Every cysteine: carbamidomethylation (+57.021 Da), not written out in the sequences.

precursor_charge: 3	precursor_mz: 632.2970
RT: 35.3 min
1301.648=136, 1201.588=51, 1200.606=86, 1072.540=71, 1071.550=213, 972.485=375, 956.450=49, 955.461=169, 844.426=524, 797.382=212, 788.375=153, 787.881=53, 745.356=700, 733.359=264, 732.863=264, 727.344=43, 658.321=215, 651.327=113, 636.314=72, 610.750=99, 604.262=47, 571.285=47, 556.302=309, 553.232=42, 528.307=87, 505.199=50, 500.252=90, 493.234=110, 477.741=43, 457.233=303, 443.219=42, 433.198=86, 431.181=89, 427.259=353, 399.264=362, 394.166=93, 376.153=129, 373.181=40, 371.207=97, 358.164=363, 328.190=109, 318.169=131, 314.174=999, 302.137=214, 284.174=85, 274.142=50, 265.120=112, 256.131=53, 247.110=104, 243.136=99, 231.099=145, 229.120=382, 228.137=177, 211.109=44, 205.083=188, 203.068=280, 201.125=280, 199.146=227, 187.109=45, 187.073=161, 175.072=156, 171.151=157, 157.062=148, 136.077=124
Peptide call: SDVQ(+0.98)YTEVQVSSAESHK
Estimated confidence: confident
Modified residues: deamidation on Q4; Molecular formula: C79H123N21O33; Precursor error: +5.2 ppm; Matched intensity: 57%; Bond coverage: 14 of 16; Protein's organism: Homo sapiens; Stretches of unproven order: S1-D2, H16-K17
Fragment assignments:
136.08	immonium Y
175.07	a2+
187.11	int VS
201.13	int VQ(+0.98)-CO
203.07	b2+
228.14	int VQ
229.12	int VQ(+0.98)
231.10	int TE
247.11	int YT-H2O
265.12	int YT
274.14	a3+
284.17	y2+
302.14	b3+
371.21	y3+
373.18	y7++
376.15	int Q(+0.98)YT-H2O
394.17	int Q(+0.98)YT
431.18	b4+
477.74	y9-H2O++
493.23	int VQ(+0.98)YT
500.25	y4+
571.29	y5+
651.33	y12++
658.32	y6+
727.34	y7-H2O+
732.86	y13++
733.36	y13++ iso1
745.36	y7+
788.38	y14-H2O++
797.38	y14++
844.43	y8+
955.46	y9-NH3+
972.49	y9+
1071.55	y10+
1200.61	y11+
1301.65	y12+

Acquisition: The sample was obtained from Homo sapiens. These are HCD spectra.